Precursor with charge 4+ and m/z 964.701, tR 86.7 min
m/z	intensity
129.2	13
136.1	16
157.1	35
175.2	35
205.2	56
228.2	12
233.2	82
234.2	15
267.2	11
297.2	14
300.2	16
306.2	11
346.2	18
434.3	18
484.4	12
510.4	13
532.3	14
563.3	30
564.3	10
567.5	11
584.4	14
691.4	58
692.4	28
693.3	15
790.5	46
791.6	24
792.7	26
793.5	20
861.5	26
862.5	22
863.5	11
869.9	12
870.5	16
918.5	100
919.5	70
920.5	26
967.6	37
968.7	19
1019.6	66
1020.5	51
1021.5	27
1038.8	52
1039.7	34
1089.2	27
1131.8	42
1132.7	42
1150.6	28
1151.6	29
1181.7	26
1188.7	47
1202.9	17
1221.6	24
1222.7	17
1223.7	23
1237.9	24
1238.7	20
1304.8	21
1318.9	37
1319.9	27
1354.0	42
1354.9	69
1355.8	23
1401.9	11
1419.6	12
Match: TMIGEPMNFVHLTHIGSGEMGAGD(-18.01)GLAMTGAVQEQMR
Reliability: 35%
Also possible: TMIGEPMNFVHLTHIGSGE(-18.01)MGAGDGLAMTGAVQEQMR (20%); TMIGEPMNFVHLTHIGS(-18.01)GEMGAGDGLAMTGAVQEQMR (15%); TMIGEPMNFVHLT(-18.01)HIGSGEMGAGDGLAMTGAVQEQMR (10%); other (20%)
The doubt is over which residue is modified.
Neutral mass: 3854.775 Da
Fragment assignments under the best match:
- y8, 918.5
- b2, 233.2
- y8 iso1, 919.5
- y9, 1019.6
- y5, 691.4
- a2, 205.2
- y9 iso1, 1020.5
- y6, 790.5
- b27^2+, 1354.0
- y19^2+, 967.6
- y1, 175.2
- y4, 563.3
- y10, 1150.6
- y5 iso1, 692.4
- y7, 861.5
- y6 iso1, 791.6
- y11, 1221.6
- b3, 346.2
- y3, 434.3
- y11 iso1, 1222.7
- b5, 532.3
- y9^2+, 510.4
- b28^2+, 1419.6
- y2, 306.2
- y4 iso1, 564.3

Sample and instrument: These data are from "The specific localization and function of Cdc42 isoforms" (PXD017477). This one is from Homo sapiens. Recorded for this sample: strain: HEK; material: cell lysate; extract: GFP-Trap immunoprecipitation, on-bead trypsin/LysC digest; time: 2 days after transfection. The proteins had been digested by trypsin. Fragmentation by HCD; spectra measured on Orbitrap Fusion. Low-resolution MS/MS; allow 0.5 m/z on fragment masses.